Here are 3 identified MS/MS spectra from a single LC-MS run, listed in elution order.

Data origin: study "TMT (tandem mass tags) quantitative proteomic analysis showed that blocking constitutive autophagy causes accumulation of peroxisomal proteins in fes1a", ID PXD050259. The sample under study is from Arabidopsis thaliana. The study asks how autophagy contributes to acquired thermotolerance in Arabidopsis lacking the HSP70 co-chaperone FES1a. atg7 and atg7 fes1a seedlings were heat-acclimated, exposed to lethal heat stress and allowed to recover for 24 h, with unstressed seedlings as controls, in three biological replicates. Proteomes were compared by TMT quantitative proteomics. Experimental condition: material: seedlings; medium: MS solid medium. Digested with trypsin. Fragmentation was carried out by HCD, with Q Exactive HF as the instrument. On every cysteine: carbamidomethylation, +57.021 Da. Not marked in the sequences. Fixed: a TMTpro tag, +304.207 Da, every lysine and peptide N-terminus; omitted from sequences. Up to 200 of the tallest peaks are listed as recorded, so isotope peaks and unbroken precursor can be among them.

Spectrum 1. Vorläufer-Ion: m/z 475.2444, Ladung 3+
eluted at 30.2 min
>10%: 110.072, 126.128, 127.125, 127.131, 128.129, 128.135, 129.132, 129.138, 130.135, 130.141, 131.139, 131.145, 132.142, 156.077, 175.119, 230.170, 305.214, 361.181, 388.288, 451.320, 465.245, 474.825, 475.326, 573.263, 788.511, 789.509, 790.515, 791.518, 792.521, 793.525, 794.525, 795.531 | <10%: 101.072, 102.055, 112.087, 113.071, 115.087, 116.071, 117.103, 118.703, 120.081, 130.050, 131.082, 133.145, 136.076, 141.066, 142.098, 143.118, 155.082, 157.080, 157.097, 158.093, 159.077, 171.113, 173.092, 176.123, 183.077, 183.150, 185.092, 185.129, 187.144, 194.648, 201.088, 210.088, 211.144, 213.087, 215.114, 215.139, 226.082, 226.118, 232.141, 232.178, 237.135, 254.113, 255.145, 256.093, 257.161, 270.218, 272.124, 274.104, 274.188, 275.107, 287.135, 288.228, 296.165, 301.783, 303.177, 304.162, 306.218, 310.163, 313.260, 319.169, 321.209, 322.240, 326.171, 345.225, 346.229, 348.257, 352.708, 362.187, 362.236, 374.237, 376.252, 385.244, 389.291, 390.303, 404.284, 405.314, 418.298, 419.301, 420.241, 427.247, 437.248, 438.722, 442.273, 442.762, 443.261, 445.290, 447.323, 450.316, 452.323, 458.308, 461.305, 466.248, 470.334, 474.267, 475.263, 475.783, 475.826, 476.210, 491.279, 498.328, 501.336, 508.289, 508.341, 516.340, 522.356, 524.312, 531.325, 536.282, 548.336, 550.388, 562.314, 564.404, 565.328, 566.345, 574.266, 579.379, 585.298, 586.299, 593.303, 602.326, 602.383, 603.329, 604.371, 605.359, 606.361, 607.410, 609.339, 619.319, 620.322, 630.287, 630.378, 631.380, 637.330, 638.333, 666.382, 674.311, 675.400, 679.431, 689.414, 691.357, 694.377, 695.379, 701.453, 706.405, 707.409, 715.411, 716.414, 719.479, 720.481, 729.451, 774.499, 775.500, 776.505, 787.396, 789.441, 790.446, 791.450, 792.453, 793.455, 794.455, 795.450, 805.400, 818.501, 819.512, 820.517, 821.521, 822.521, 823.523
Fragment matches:
imm(E)	102.055
imm(R-NH3)	112.087
tag reporter	126.128
tag reporter	127.125
tag reporter	127.131
tag reporter	128.129
tag reporter	128.135
tag reporter	129.132
tag reporter	129.138
tag reporter	130.135
tag reporter	130.141
tag reporter	131.139
tag reporter	131.145
tag reporter	132.142
tag reporter	133.145
y1-NH3	158.093
y1	175.119
y1 isotope	176.123
y2-NH3	215.114
y2	232.141
y5 2+	287.135
cleaved tag	305.214
cleaved tag isotope	306.218
y3	361.181
y3 isotope	362.187
a1	437.248
b1	465.245
b1 isotope	466.248
a2	508.289
b2	536.282
y5	573.263
y5 isotope	574.266
a3	609.339
b3-H2O	619.319
b3-H2O isotope	620.322
b3	637.330
b3 isotope	638.333
y6	674.311
y7	787.396
Rank 1: CATITPDEGR
How sure: confident, 99%
Modified residues: only the fixed ones
Elemental formula: C52[13C]7H99N15[15N]2O21S
Monoisotopic mass: 1422.7098 Da
Observed mass: 1422.711 Da
Order not fixed by the main ion series: P6-D7

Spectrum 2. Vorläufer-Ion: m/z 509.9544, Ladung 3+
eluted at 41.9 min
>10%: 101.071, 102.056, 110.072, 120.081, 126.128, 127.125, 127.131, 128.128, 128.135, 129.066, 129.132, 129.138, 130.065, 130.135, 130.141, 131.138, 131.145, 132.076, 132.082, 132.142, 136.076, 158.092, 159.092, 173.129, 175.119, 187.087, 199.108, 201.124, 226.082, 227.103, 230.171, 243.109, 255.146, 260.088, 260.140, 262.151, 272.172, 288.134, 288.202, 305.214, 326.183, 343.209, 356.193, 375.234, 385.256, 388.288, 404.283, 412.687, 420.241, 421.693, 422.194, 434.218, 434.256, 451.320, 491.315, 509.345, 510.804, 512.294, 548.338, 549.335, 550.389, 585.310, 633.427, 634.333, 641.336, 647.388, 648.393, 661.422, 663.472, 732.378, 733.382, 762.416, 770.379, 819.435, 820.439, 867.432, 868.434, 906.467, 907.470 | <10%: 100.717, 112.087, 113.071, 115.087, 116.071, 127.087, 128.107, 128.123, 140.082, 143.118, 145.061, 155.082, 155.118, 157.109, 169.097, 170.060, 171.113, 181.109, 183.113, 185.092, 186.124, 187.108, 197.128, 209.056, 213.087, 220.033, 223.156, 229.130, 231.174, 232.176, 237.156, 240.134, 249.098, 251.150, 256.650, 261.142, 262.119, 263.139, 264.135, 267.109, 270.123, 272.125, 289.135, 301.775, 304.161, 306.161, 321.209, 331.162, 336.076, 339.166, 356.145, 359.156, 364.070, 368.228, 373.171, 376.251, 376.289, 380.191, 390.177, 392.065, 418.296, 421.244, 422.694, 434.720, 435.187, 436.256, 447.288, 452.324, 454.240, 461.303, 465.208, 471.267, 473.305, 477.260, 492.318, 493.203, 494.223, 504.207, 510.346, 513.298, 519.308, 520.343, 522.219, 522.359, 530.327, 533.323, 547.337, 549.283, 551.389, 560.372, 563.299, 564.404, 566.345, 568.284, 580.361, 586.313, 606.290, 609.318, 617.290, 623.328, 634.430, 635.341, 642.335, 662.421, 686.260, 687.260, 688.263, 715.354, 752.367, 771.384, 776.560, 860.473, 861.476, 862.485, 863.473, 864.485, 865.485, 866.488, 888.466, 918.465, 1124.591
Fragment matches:
imm(E)	102.056
imm(H)	110.072
imm(R-NH3)	112.087
tag reporter	126.128
tag reporter	127.125
tag reporter	127.131
tag reporter	128.123
tag reporter	128.128
tag reporter	128.135
tag reporter	129.132
tag reporter	129.138
tag reporter	130.135
tag reporter	130.141
tag reporter	131.138
tag reporter	131.145
tag reporter	132.142
y1-H2O	157.109
y1-NH3	158.092
y1	175.119
y4 2+	256.650
y2	262.151
cleaved tag	305.214
internal PEE	356.145
y3	375.234
a1	376.289
internal EHL	380.191
b1	404.283
y7 2+	434.218
y7 2+ isotope	434.720
b2-H2O	473.305
b2	491.315
b2 isotope	492.318
internal PEEH	493.203
y4	512.294
y4 isotope	513.298
a3	520.343
b3-H2O	530.327
b3	548.338
internal PEEHL	606.290
y5-H2O	623.328
a4	633.427
a4 isotope	634.430
y5	641.336
y5 isotope	642.335
b4	661.422
b4 isotope	662.421
y6-H2O	752.367
y6	770.379
y6 isotope	771.384
y7	867.432
y7 isotope	868.434
Rank 1: VSGIPEEHLSR
How sure: confident, 99%
Modified residues: only the fixed ones
Elemental formula: C60[13C]7H111N17[15N]2O21
Monoisotopic mass: 1526.8377 Da
Observed mass: 1526.841 Da
Order not fixed by the main ion series: none

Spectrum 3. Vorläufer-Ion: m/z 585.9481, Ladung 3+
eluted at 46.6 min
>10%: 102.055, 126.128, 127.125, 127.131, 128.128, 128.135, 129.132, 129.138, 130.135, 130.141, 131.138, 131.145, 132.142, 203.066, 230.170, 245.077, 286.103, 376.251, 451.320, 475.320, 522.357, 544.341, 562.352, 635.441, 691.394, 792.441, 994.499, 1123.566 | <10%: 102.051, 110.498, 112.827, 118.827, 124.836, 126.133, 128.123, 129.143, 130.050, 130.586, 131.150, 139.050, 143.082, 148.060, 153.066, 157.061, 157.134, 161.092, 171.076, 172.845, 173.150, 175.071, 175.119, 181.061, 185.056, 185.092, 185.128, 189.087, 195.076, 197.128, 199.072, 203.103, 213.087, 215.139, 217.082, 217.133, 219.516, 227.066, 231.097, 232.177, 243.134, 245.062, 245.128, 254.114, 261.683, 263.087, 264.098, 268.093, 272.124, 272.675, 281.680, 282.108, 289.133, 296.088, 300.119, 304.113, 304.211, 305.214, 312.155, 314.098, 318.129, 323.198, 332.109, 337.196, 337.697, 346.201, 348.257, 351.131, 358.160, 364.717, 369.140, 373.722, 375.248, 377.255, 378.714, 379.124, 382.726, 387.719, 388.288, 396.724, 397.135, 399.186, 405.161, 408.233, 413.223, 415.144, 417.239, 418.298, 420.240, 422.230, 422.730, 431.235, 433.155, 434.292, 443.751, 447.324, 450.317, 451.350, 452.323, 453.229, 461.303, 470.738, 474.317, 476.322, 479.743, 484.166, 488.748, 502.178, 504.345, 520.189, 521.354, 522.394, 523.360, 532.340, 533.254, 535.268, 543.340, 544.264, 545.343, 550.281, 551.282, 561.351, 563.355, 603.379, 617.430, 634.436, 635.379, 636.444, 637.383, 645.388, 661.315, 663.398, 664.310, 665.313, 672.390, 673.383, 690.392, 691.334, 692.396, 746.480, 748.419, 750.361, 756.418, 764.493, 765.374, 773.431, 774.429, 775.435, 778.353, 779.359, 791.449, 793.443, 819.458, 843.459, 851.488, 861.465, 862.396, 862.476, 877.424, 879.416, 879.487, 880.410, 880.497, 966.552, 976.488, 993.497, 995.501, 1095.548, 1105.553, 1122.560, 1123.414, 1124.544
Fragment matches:
imm(E)	102.055
tag reporter	126.128
tag reporter	126.133
tag reporter	127.125
tag reporter	127.131
tag reporter	128.123
tag reporter	128.128
tag reporter	128.135
tag reporter	129.132
tag reporter	129.138
tag reporter	129.143
tag reporter	130.135
tag reporter	130.141
tag reporter	131.138
tag reporter	131.145
tag reporter	131.150
tag reporter	132.142
y1	175.119
y2-NH3	289.133
cleaved tag	305.214
b1	420.240
y3	453.229
y4-NH3	533.254
b2	535.268
y4	550.281
y4 isotope	551.282
y5-NH3	661.315
b3	664.310
b3 isotope	665.313
a4	750.361
y6	765.374
b4	778.353
b4 isotope	779.359
b5	877.424
y7	879.416
Rank 1: DDENVNSQPFMR
How sure: probable, 90%
Modified residues: only the fixed ones
Elemental formula: C67[13C]7H115N19[15N]2O26S
Monoisotopic mass: 1754.8218 Da
Observed mass: 1754.822 Da
Order not fixed by the main ion series: S7-Q8, F10-M11
Probable second peptide in the scan: AVSETSDELAK [z=3] - y1 451.320, b2 475.320, y2 522.357, b3 562.352, y3 635.441, b4 691.394, b5 792.441, b7 994.499